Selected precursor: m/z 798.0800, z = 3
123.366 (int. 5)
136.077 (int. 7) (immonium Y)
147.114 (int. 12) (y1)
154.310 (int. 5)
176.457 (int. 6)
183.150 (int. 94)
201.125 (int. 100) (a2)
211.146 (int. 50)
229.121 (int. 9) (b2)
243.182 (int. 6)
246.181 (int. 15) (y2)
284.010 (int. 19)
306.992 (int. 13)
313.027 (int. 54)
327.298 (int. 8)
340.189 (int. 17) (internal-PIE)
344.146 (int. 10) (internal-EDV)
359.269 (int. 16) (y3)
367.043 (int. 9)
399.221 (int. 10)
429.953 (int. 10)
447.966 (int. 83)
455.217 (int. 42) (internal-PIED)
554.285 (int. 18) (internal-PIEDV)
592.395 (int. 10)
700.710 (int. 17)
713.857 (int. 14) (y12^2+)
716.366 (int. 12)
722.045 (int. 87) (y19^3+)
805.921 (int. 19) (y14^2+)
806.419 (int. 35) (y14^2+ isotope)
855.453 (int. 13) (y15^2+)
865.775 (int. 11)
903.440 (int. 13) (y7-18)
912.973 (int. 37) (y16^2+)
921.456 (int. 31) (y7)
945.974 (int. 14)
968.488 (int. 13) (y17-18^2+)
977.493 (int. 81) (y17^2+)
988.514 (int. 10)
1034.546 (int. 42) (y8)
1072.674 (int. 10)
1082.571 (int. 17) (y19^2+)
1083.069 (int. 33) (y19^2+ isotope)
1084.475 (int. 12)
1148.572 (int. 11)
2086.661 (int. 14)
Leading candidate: DLPIEDVLAAASYLHM[+15.9949]YDIVK (prob. 0.99)
Calculated monoisotopic mass: 2391.2032 Da; Precursor error: +6.3 ppm; Species: Homo sapiens; Neutral mass: 2391.218 Da; Order taken from the database: D1-L2, P3-I4, L8-A9, A10-Y13, H15-D18

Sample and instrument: The sample was prepared from Homo sapiens. Cleavage enzyme: trypsin. The experiment used HCD for fragmentation.